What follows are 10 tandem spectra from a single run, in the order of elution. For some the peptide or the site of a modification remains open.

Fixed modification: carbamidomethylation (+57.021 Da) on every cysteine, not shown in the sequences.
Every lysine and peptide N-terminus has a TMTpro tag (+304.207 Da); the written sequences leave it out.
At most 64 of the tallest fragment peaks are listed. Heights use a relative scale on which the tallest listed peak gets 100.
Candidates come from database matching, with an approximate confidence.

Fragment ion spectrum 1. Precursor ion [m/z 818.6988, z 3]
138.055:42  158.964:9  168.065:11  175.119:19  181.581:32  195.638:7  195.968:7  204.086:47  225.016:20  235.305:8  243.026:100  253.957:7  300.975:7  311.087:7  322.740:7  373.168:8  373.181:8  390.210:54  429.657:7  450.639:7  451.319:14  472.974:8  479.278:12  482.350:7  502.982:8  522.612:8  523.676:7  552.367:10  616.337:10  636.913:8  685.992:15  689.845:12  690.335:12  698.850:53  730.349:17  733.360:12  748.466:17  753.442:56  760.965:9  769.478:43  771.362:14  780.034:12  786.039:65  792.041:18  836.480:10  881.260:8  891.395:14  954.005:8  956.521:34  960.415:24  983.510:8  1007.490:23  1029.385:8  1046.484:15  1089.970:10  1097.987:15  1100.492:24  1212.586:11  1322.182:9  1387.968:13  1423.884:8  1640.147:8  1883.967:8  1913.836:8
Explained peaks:
m/z 175.119: y1
m/z 373.181: y3-17
m/z 390.210: y3
m/z 479.278: b2
m/z 616.337: b3
m/z 689.845: y12-18^2+
m/z 690.335: y12-17^2+
m/z 698.850: y12^2+
m/z 730.349: y6
m/z 733.360: y13-98^2+
m/z 786.039: precursor-98^3+
m/z 891.395: b5
m/z 960.415: b6-98
m/z 1046.484: y9
Match: SSHCDS[+79.9663]PPRSQTPQDTNR
Assignment confidence: 90%
Explained intensity: 29%
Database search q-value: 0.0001
Organism: Homo sapiens

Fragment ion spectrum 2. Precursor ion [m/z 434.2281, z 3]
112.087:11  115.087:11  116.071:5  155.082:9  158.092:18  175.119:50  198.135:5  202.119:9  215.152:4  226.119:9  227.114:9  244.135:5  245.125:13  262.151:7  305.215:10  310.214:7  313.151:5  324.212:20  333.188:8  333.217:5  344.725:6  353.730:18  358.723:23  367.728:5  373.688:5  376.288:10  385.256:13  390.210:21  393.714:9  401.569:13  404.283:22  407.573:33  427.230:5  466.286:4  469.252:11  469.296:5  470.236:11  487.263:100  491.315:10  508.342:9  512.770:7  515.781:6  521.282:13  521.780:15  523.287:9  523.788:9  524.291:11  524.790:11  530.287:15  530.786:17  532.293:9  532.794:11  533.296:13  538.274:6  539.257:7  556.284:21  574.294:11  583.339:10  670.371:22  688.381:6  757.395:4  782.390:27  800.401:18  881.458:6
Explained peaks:
m/z 112.087: imm. R-17
m/z 155.082: int. PG
m/z 158.092: y1-17
m/z 175.119: y1
m/z 226.119: int. PGA
m/z 244.135: y5^2+
m/z 245.125: y2-17
m/z 262.151: y2
m/z 305.215: intact tag
m/z 313.151: int. PGAS
m/z 324.212: b3^2+
m/z 333.188: y3
m/z 358.723: b4-98^2+
m/z 376.288: a1
m/z 390.210: y4
m/z 401.569: precursor-98^3+
m/z 404.283: b1
m/z 469.252: y5-18
m/z 470.236: y5-17
m/z 487.263: y5
m/z 491.315: b2
m/z 556.284: y6-98
Match: VSRS[+79.9663]PGASR
Assignment confidence: 99%
Explained intensity: 49%
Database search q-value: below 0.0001
Organism: Homo sapiens

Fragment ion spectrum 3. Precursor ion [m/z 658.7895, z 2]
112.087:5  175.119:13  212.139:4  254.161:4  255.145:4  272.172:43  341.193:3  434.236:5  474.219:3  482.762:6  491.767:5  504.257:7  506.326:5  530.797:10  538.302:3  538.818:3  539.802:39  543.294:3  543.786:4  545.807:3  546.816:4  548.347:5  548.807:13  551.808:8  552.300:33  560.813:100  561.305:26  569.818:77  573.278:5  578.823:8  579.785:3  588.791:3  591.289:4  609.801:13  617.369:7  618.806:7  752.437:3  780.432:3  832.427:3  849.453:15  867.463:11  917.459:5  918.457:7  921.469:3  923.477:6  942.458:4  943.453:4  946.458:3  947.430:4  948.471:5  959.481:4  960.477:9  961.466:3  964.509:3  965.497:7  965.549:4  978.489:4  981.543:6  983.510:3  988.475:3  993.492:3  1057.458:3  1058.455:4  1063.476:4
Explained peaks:
m/z 112.087: imm. R-17
m/z 175.119: y1
m/z 254.161: y2-18
m/z 255.145: y2-17
m/z 272.172: y2
m/z 341.193: y3-98
m/z 474.219: b5-98^2+
m/z 504.257: y4-98
m/z 591.289: y5-98
m/z 609.801: precursor-98^2+
m/z 617.369: b3-98
m/z 780.432: b4-98
m/z 947.430: b5-98
Match: S[+79.9663]RSYS[+79.9663]PR
Assignment confidence: 65%
Lower-ranked matches: SRS[+79.9663]YS[+79.9663]PR (35%)
These differ only in where the modification sits.

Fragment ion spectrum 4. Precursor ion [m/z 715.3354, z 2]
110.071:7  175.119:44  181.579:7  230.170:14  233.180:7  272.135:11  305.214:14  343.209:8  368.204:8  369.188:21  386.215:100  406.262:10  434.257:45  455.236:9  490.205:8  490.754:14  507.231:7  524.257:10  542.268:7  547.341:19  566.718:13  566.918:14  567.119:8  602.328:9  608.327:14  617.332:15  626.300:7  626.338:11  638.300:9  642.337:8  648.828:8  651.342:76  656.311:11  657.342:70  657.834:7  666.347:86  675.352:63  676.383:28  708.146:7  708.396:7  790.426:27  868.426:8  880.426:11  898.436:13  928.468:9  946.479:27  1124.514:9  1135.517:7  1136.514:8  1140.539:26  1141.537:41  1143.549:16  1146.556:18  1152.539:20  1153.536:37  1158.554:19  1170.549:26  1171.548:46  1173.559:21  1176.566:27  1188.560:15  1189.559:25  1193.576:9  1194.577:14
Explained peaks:
m/z 175.119: y1
m/z 272.135: y2-17
m/z 305.214: intact tag
m/z 368.204: y3-18
m/z 369.188: y3-17
m/z 386.215: y3
m/z 406.262: a1
m/z 434.257: b1
m/z 455.236: y4-98
m/z 542.268: y5-98
m/z 547.341: b2
m/z 656.311: y6-98
m/z 666.347: precursor-98^2+
m/z 676.383: b3
m/z 790.426: b4
m/z 898.436: y8-98
m/z 946.479: b6-98
Match: EIENSS[+79.9663]PNR
Assignment confidence: 95%
Explained intensity: 36%
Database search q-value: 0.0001
Organism: Homo sapiens

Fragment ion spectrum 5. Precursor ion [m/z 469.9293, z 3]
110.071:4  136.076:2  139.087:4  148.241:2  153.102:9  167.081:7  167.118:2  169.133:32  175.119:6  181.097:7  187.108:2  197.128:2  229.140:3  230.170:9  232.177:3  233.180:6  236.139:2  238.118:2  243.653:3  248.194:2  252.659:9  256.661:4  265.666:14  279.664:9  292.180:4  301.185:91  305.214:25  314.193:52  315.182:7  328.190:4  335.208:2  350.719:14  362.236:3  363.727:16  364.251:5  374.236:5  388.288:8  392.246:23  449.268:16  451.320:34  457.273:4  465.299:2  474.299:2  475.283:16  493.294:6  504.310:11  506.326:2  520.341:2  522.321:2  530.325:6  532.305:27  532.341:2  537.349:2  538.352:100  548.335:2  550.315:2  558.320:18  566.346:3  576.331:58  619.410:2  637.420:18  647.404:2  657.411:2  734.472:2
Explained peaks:
m/z 305.214: intact tag
m/z 364.251: a1
m/z 392.246: b1
m/z 451.320: y1
m/z 465.299: a2
m/z 475.283: b2-18
m/z 493.294: b2
m/z 520.341: y2-18
m/z 538.352: y2
m/z 576.331: b3-98
m/z 619.410: y3-18
m/z 637.420: y3
m/z 734.472: y4
Match: STT[+79.9663]PVSK
Assignment confidence: 98%
Explained intensity: 39%
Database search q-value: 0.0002

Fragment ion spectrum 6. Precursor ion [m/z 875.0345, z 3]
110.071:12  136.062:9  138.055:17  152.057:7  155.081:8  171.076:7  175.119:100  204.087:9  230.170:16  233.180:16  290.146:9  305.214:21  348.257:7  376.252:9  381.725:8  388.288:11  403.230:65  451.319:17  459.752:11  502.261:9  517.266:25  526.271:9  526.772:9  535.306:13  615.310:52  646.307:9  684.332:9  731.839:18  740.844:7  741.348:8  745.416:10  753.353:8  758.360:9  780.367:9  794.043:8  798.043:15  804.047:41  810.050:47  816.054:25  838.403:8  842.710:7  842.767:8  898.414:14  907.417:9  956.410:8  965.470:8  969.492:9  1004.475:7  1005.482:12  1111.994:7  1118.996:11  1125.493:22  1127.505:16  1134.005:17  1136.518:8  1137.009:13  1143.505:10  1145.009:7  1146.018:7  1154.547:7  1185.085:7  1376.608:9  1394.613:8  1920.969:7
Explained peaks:
m/z 175.119: y1
m/z 290.146: y2
m/z 305.214: intact tag
m/z 381.725: b4^2+
m/z 403.230: y3
m/z 459.752: b6-98^2+
m/z 517.266: b7-98^2+
m/z 535.306: b2
m/z 615.310: y5
m/z 646.307: b9-98^2+
m/z 684.332: y6-98
m/z 731.839: b11-98^2+
m/z 745.416: b4-17
m/z 780.367: b12-98^2+
m/z 965.470: y9-98
m/z 1394.613: y13-98
Match: TEARSS[+79.9663]DEENGPPSS[+79.9663]PDLDR
Assignment confidence: 60%
Lower-ranked matches: TEARS[+79.9663]SDEENGPPSS[+79.9663]PDLDR (35%)
These differ only in where the modification sits.
Organism: Homo sapiens

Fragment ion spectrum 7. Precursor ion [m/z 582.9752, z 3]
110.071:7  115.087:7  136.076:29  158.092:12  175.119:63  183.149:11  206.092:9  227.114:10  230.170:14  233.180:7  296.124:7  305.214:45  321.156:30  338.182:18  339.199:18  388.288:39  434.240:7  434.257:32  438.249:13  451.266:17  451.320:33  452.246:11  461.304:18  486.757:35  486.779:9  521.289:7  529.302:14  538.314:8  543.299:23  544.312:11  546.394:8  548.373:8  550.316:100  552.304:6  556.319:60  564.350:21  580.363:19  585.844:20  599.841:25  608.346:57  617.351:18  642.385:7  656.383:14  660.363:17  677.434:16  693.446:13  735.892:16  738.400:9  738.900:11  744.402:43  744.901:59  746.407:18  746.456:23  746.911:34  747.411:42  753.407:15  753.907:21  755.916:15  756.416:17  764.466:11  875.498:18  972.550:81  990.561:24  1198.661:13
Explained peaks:
m/z 136.076: imm. Y
m/z 158.092: y1-17
m/z 175.119: y1
m/z 305.214: intact tag
m/z 321.156: y2-17
m/z 338.182: y2
m/z 339.199: b3^2+
m/z 434.240: y3-17
m/z 434.257: b1
m/z 438.249: y7-98^2+
m/z 451.266: y3
m/z 452.246: b5^2+
m/z 486.757: b6-98^2+
m/z 486.779: y8-98^2+
m/z 521.289: b2
m/z 543.299: b7-98^2+
m/z 550.316: precursor-98^3+
m/z 564.350: y4
m/z 599.841: b8-98^2+
m/z 608.346: y10-98^2+
m/z 656.383: b9-98^2+
m/z 660.363: b3-17
m/z 677.434: y5
m/z 746.456: y6-98
m/z 875.498: y7-98
m/z 972.550: y8-98
Match: ESRPES[+79.9663]IIIYR
Assignment confidence: 99%
Explained intensity: 51%
Organism: Homo sapiens

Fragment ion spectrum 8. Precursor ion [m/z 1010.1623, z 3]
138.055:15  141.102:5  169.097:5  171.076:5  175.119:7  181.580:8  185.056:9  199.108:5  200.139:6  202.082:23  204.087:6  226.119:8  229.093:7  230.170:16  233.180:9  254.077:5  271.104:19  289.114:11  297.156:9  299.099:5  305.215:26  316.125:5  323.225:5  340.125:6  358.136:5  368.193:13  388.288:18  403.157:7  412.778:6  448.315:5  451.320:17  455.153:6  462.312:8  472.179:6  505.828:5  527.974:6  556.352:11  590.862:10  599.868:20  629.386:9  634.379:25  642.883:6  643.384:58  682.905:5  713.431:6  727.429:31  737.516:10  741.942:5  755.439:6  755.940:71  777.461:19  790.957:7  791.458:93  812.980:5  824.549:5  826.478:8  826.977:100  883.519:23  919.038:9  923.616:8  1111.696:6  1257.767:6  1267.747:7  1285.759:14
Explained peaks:
m/z 141.102: int. PA-28
m/z 169.097: int. PA
m/z 202.082: y2-98
m/z 226.119: int. PAG
m/z 229.093: int. NN
m/z 289.114: y3-98
m/z 297.156: int. PAGA
m/z 305.215: intact tag
m/z 316.125: int. SNN
m/z 368.193: int. PAGAA
m/z 403.157: int. SNNS
m/z 412.778: b2^2+
m/z 462.312: b3^2+
m/z 505.828: b4^2+
m/z 556.352: b5^2+
m/z 590.862: b6-18^2+
m/z 599.868: b6^2+
m/z 634.379: b7-18^2+
m/z 643.384: b7^2+
m/z 682.905: b8-18^2+
m/z 727.429: b9^2+
m/z 737.516: b1
m/z 755.940: b10^2+
m/z 791.458: b11^2+
m/z 824.549: b2
m/z 826.977: b12^2+
m/z 883.519: b13^2+
m/z 919.038: b14^2+
m/z 923.616: b3
m/z 1111.696: b5
m/z 1257.767: a7
m/z 1267.747: b7-18
m/z 1285.759: b7
Match: KSVSTSSPAGAAIASTSGASNNSSS[+79.9663]N
Assignment confidence: 75%
Lower-ranked matches: KSVSTSSPAGAAIASTSGASNNSS[+79.9663]SN (5%); something else (20%)
These differ only in where the modification sits.
Organism: Homo sapiens

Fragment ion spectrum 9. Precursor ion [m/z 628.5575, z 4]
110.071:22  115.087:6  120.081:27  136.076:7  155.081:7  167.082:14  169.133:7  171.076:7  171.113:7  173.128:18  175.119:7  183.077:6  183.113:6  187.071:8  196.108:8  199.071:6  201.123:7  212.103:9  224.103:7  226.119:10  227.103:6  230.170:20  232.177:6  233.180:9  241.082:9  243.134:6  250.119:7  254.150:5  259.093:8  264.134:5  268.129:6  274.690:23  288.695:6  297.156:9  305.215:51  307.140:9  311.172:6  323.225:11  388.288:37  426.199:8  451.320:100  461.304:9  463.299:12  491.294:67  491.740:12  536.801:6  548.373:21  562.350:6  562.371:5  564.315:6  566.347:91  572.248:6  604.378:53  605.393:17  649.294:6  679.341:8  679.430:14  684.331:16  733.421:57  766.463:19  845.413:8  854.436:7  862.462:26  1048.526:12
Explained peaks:
m/z 173.128: int. SI-28
m/z 183.113: int. SI-18
m/z 187.071: int. AD
m/z 201.123: int. SI
m/z 241.082: int. EE-18
m/z 243.134: int. LE
m/z 259.093: int. EE
m/z 305.215: intact tag
m/z 451.320: y1
m/z 463.299: a1
m/z 491.294: b1
m/z 566.347: y2
m/z 604.378: b2
m/z 679.430: y3
m/z 733.421: b3
m/z 766.463: y4
m/z 862.462: b4
m/z 1048.526: b6
Match: WLEEADSSTGS[+79.9663]PTSIDK
Assignment confidence: 50%
Lower-ranked matches: WLEEADS[+79.9663]STGSPTSIDK (15%); WLEEADSS[+79.9663]TGSPTSIDK (15%); WLEEADSST[+79.9663]GSPTSIDK (10%)
These differ only in where the modification sits.

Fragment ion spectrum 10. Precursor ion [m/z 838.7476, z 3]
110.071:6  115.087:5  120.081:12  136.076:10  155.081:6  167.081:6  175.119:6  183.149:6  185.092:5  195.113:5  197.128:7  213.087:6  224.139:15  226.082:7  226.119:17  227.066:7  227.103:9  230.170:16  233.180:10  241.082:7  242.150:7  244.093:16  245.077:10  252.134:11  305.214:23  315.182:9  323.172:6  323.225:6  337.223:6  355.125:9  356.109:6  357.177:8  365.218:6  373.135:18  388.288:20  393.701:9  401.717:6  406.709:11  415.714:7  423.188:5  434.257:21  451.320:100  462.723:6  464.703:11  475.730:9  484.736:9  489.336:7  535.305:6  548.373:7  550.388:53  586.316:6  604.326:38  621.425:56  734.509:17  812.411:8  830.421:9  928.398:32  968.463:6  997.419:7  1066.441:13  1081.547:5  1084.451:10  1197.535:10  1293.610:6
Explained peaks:
m/z 227.066: int. DE-18
m/z 227.103: int. PE
m/z 242.150: int. IQ
m/z 244.093: int. QD
m/z 245.077: int. DE
m/z 305.214: intact tag
m/z 355.125: int. QDE-18
m/z 357.177: int. IQD
m/z 373.135: int. QDE
m/z 434.257: b1
m/z 451.320: y1
m/z 535.305: b2
m/z 550.388: y2
m/z 604.326: b3-98
m/z 621.425: y3
m/z 734.509: y4
m/z 830.421: b5-98
m/z 928.398: b5
m/z 997.419: b6-98
m/z 1084.451: b7-98
m/z 1197.535: b8-98
Match: ETS[+79.9663]PES[+79.9663]SLIQDEIAVK
Assignment confidence: 50%
Lower-ranked matches: ETS[+79.9663]PESS[+79.9663]LIQDEIAVK (50%)
These differ only in where the modification sits.
Organism: Homo sapiens

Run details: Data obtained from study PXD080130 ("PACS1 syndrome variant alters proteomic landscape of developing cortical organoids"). The origin of the sample is Homo sapiens. Conditions of this sample: material: cortical organoids. The proteins had been digested by trypsin. Instrument: Orbitrap Fusion Lumos; fragmentation: HCD.